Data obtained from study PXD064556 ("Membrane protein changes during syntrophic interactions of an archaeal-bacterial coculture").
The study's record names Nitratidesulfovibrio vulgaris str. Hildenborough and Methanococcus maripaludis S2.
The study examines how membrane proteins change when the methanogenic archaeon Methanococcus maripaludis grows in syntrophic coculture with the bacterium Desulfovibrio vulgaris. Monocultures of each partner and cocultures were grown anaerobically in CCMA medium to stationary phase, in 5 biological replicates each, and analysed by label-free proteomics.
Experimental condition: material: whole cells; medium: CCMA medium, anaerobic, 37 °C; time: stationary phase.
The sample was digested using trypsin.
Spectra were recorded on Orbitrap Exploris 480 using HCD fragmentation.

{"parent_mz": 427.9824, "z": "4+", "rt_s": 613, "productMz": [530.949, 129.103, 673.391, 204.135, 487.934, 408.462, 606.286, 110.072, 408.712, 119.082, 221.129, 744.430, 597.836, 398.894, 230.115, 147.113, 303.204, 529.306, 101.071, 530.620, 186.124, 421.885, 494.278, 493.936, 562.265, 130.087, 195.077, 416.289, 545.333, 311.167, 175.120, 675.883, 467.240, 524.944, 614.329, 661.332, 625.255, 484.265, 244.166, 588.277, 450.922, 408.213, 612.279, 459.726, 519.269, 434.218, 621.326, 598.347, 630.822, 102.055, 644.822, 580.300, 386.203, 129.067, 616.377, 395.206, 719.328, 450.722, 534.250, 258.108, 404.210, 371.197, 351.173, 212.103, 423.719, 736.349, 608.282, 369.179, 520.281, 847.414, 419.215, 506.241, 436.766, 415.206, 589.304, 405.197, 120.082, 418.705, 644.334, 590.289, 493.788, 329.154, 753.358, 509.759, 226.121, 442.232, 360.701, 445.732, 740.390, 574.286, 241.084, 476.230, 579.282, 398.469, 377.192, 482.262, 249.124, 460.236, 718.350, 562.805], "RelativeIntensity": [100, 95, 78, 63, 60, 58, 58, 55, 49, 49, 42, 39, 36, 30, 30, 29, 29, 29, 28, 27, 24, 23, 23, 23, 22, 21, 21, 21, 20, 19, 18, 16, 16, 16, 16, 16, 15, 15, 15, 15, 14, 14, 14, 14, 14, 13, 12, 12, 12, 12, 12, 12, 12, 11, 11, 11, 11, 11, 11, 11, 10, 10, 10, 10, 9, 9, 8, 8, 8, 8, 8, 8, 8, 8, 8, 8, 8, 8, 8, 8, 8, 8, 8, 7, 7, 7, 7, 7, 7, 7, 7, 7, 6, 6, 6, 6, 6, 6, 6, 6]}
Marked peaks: y1 = 147.113, y2 = 204.135, y3 = 303.204, y4 = 416.289, y5 = 545.333, y7 = 673.391, y8 = 744.430, y9++ = 436.766, y10++ = 493.788, y11++ = 529.306, y12++ = 597.836, y12+++ = 398.894, y14++ = 675.883, y14+++ = 450.922, y15+++ = 493.936, b2 = 230.115, y1-H2O = 129.103, y1-NH3 = 130.087, y2-H2O = 186.124, b2-H2O = 212.103, b10-H2O++ = 509.759, b12-NH3++ = 574.286, internal GAE = 258.108, internal GAEL = 371.197, immonium Q = 101.071, immonium E = 102.055, immonium H = 110.072
Top candidate: TQEGVHANKAGAELVGK
Confidence in the match: confident, 99%
Formula: C72H121N23O25; Theoretical neutral mass: 1707.8904 Da; Precursor mass error: +5.9 ppm; Matched intensity: 39%; Bonds covered: 13 of 16; Observed mass: 1707.900 Da; Stretches of unproven order: T1-Q2, G4-V5, G11-A12